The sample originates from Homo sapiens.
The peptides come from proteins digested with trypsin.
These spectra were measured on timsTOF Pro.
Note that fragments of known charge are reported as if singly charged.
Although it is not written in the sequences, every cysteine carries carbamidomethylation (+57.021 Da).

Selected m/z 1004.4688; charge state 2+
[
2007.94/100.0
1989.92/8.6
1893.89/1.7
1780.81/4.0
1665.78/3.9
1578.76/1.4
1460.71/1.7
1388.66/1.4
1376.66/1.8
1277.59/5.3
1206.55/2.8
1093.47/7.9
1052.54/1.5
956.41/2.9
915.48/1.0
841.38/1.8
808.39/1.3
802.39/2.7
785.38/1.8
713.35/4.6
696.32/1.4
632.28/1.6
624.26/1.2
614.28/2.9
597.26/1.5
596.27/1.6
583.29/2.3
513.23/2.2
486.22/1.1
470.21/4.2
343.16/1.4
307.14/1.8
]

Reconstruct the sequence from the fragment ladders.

The precursor at m/z 1004.4688, charge 2+, has a neutral mass of 2006.923 Da.

From a start of water plus a proton (19.018), the y ions read from the C-terminal end:
y2 307.14: +288.12 = perhaps C(+57.02) + K (order unknown)
y3 470.21: +163.07 = Y
y4 583.29: +113.08 = L/I
y6 841.38: +258.09 = tentatively E + E
y7 956.41: +115.03 = D
y8 1093.47: +137.06 = H
y9 1206.55: +113.08 = L/I
y10 1277.59: +71.04 = A
y11 1376.66: +99.07 = V
y13 1578.76: +202.10 = tentatively T + T
y14 1665.78: +87.02 = S
y15 1780.81: +115.03 = D
y16 1893.89: +113.08 = L/I
MH+ - last y ion: 114.04 = N

b series | from N-terminus | start H+ (1.007):
b(n) 343.16: +342.15 = an unassigned stretch
b(n) 632.28: +289.12 = an unassigned stretch
b(n) 802.39: +170.11 = perhaps A + V, or G + L/I (order unknown)
b(n) 915.48: +113.09 = L/I
b(n) 1052.54: +137.06 = H

Putting the steps together: NLDS<202.10>VALHD<258.09>LY<288.12>. This is not a full sequence. L = Leu or Ile.

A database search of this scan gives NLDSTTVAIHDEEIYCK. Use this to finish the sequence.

TT weighs 202.095, for the gap of 202.10.
EE weighs 258.085, for the gap of 258.09.
C[+57.0215]K weighs 288.126, for the gap of 288.12.
Calculated mass 2006.926 Da; observed 2006.923 Da.

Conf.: 0.99
Marked peaks:
ion	m/z
y2	307.14
y3	470.21
y4	583.29
y6	841.38
y7	956.41
y8	1093.47
y9	1206.55
y10	1277.59
y11	1376.66
y13	1578.76
y14	1665.78
y15	1780.81
y16	1893.89
b3	343.16
b6	632.28
b8	802.39
b9	915.48
b10	1052.54
b5-H2O	513.23
b6-H2O	614.28
b7-H2O	713.35
p	2007.94